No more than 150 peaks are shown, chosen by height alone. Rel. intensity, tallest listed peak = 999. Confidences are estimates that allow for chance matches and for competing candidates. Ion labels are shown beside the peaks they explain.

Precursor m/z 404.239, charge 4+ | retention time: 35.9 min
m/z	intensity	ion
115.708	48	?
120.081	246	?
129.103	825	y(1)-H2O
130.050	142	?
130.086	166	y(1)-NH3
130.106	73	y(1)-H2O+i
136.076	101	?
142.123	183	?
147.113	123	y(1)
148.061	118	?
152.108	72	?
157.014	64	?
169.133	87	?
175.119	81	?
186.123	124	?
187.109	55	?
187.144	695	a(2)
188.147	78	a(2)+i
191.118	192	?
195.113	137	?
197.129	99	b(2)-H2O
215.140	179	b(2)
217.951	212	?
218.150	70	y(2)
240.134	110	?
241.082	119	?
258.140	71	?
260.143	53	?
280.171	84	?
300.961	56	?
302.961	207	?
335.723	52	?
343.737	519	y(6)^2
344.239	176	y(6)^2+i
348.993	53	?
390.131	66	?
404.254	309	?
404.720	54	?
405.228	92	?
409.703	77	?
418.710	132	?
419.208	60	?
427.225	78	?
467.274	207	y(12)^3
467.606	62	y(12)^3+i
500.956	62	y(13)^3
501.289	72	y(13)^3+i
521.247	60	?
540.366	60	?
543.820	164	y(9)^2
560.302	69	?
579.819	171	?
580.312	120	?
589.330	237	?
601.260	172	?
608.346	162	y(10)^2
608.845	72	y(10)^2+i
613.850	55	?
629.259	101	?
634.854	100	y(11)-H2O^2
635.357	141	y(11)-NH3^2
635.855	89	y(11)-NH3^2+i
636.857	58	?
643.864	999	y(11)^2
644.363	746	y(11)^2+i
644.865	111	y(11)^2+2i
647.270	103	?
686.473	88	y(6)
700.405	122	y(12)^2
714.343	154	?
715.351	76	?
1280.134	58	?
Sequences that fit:
1) LTIAEERDKRLAAK | 0.99
Modifications: none
Elemental formula: C69H124N22O22
Backbone bonds with an ion: 8 of 13
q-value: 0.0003
Neutral mass: 1612.927 Da
Stretches of unproven order: E6-D8, K9-A12

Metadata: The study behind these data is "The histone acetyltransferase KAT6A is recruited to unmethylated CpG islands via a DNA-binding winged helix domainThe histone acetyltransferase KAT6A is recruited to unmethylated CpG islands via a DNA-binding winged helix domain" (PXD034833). The sample originates from Homo sapiens. Digested with trypsin. The spectra come from Q Exactive HF, and fragmentation was by HCD.